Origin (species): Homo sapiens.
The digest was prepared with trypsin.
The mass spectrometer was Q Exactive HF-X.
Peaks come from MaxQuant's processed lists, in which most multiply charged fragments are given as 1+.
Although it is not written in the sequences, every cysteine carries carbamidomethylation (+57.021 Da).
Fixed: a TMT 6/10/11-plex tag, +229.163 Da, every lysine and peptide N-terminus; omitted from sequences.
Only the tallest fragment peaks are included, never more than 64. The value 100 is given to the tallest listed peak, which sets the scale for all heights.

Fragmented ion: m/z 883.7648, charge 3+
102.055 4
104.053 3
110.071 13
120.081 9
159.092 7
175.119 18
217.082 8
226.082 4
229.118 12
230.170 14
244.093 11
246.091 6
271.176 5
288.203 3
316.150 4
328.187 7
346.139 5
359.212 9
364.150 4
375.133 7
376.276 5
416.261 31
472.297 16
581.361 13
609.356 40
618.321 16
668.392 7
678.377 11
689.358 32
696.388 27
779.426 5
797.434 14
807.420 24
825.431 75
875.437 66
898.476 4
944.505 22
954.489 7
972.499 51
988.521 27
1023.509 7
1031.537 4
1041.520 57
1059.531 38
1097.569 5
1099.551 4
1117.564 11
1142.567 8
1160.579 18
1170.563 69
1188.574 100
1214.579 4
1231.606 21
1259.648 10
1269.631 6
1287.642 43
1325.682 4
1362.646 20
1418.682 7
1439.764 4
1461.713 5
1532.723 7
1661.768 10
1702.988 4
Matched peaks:
  175.119 y1+ +R
  288.203 y2+ +I
  416.261 y3+ +Q
  618.321 y5+ +SD
  689.358 y6+ +A
  875.437 y7+ +W
  988.521 y8+ +I
  1117.564 y9+ +E
  1231.606 y10+ +N
  1362.646 y11+ +M
  1461.713 y12+ +V
  359.212 b1+ +E
  472.297 b2+ +L
  609.356 b3+ +H
  696.388 b4+ +S
  825.431 b5+ +E
  972.499 b6+ +F
  1059.531 b7+ +S
  1188.574 b8+ +E
  1287.642 b9+ +V
  1418.682 b10+ +M
  1532.723 b11+ +N
  1661.768 b12+ +E
  271.176 y2-NH3+
  1099.551 y9-H2O+
  1214.579 y10-NH3+
  678.377 b4-H2O+
  807.420 b5-H2O+
  954.489 b6-H2O+
  1041.520 b7-H2O+
  1170.563 b8-H2O+
  1269.631 b9-H2O+
  581.361 a3+
  668.392 a4+
  797.434 a5+
  944.505 a6+
  1031.537 a7+
  1160.579 a8+
  1259.648 a9+
  217.082 int. SE
  226.082 int. NE-H2O
  229.118 int. EV
  244.093 int. NE
  246.091 int. MN
  316.150 int. SEV
  346.139 int. SEF-H2O
  364.150 int. SEF
  375.133 int. MNE
  102.055 imm(E)
  104.053 imm(M)
  110.071 imm(H)
  120.081 imm(F)
  159.092 imm(W)
  230.170 tag ion
Rank 1: ELHSEFSEVMNEIWASDQIR, 99%
PTMs: only the fixed ones; Calculated mass: 2648.2744 Da; Precursor mass error: -0.7 ppm; Matched intensity: 95%; Backbone bonds with an ion: 18 of 19; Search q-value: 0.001; Species: Homo sapiens; Measured neutral mass: 2648.273 Da